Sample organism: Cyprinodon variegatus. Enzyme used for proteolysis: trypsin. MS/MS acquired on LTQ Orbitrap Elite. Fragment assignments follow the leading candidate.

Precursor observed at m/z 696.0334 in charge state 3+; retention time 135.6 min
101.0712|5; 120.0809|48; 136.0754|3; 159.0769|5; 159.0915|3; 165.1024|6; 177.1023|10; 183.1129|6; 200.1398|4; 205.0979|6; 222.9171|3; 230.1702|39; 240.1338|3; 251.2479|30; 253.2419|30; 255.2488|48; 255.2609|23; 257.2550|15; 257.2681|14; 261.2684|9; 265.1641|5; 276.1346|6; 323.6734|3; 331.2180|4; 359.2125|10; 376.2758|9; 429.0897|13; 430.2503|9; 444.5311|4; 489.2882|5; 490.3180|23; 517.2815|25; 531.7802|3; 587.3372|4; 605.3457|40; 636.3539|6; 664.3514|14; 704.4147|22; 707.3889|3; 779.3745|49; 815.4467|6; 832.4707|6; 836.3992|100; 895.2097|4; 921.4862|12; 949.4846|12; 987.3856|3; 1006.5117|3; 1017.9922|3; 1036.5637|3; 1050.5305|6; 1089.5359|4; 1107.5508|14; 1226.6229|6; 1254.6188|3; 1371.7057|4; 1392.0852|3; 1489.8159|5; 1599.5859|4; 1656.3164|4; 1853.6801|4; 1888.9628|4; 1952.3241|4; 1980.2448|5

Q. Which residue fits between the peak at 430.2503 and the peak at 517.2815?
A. The spacing of 87.0312 matches serine (S), whose residue mass is 87.0320.

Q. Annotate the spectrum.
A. {"376.2758": "y1 +K[TMT6plex]", "490.3180": "y2 +N", "605.3457": "y3 +D", "704.4147": "y4 +V", "832.4707": "y5 +Q", "1036.5637": "y7 +GF", "359.2125": "b1 +[TMT6plex]-E", "430.2503": "b2 +A", "517.2815": "b3 +S", "664.3514": "b4 +F", "779.3745": "b5 +D", "836.3992": "b6 +G", "949.4846": "b7 +I", "1050.5305": "b8 +T", "1107.5508": "b9 +G", "1254.6188": "b10 +F", "587.3372": "y3-H2O", "815.4467": "y5-NH3", "1089.5359": "b9-H2O", "331.2180": "a1", "489.2882": "a3", "636.3539": "a4", "921.4862": "a7", "1226.6229": "a10", "159.0769": "internal AS", "177.1023": "internal GF-CO", "205.0979": "internal GF", "276.1346": "internal FQ", "101.0712": "imm. Q", "120.0809": "imm. F", "230.1702": "intact tag"}

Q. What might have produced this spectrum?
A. [TMT6plex]-EASFDGITGFQVDNK[TMT6plex] (near certain)

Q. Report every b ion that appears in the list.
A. b1, b2, b3, b4, b5, b6, b7, b8, b9 and b10.

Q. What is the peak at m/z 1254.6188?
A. The peak at m/z 1254.6188 belongs to b10, i.e. the first 10 residues (EASFDGITGF), charge 1+.